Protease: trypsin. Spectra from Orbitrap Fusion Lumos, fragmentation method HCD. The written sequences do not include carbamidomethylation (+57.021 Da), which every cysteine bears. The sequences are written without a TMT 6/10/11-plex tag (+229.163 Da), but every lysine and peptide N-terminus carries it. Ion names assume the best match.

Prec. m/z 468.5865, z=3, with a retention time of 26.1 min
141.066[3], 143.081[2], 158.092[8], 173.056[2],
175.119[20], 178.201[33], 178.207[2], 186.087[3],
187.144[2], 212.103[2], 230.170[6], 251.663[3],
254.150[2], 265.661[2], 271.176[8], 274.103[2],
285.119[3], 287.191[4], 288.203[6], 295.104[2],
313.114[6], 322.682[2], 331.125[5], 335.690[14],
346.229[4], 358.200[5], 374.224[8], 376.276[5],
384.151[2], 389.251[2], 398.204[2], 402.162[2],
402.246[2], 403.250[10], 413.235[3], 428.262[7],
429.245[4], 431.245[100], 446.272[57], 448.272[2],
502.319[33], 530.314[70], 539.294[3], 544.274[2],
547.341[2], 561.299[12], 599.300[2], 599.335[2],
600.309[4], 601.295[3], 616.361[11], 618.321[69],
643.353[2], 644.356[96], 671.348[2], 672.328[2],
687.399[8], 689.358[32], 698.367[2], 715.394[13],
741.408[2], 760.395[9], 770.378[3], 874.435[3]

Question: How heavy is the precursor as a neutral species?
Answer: (m/z − 1.00728) × 3 = 1402.738 Da.

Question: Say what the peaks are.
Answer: 175.119 [y(1)]; 288.203 [y(2)]; 389.251 [y(3)]; 446.272 [y(4)]; 561.299 [y(5)]; 618.321 [y(6)]; 689.358 [y(7)]; 760.395 [y(8)]; 874.435 [y(9)]; 287.191 [b(1)]; 374.224 [b(2)]; 431.245 [b(3)]; 530.314 [b(4)]; 644.356 [b(5)]; 715.394 [b(6)]; 158.092 [y(1)-NH3]; 271.176 [y(2)-NH3]; 428.262 [y(4)-H2O]; 429.245 [y(4)-NH3]; 544.274 [y(5)-NH3]; 600.309 [y(6)-H2O]; 601.295 [y(6)-NH3]; 671.348 [y(7)-H2O]; 672.328 [y(7)-NH3]; 413.235 [b(3)-H2O]; 698.367 [b(6)-NH3]; 346.229 [a(2)]; 403.250 [a(3)]; 502.319 [a(4)]; 616.361 [a(5)]; 687.399 [a(6)]; 143.081 [internal-AA]; 173.056 [internal-GD]; 186.087 [internal-NA]; 274.103 [internal-DGT]; 331.125 [internal-GDGT]; 230.170 [whole tag]

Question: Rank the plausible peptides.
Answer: GSGVNAAGDGTIR
ID confidence: very strong, 99%

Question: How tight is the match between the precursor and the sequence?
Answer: Using the theoretical m/z of 468.5862, one obtains an error of +0.7 ppm.

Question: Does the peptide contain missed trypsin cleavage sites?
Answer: Missed sites: 0.